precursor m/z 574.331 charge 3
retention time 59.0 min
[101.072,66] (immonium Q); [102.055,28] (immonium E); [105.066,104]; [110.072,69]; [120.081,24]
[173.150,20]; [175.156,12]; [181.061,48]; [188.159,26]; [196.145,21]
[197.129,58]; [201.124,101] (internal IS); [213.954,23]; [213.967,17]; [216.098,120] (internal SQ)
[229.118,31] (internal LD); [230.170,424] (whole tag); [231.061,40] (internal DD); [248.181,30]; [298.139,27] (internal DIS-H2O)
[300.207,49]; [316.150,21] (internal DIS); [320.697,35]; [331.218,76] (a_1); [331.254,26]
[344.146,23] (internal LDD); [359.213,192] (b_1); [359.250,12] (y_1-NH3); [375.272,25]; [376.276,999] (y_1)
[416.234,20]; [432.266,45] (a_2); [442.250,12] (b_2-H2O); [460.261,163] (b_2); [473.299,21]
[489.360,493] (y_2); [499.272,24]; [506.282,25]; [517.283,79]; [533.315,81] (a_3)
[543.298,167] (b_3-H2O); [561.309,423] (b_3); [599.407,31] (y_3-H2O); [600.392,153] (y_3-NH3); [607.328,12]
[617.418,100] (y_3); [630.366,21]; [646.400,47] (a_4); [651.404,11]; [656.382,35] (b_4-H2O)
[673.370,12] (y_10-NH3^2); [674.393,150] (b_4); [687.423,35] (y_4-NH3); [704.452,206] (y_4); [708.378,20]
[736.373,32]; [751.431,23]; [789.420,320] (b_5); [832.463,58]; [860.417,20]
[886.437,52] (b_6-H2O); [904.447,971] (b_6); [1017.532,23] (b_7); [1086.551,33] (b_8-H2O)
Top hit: (+229.16)-ETTLDDISQIK(+229.16)
How sure: 99%
Other possibilities: nothing close
Formula: C69[13C]8H131N15[15N]2O26
Cleavages seen: 10 of 10
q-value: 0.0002

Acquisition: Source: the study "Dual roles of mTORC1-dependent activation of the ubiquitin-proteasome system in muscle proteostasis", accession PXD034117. The sample was obtained from Mus musculus. The peptides come from proteins digested with trypsin. These spectra were measured on Q Exactive HF.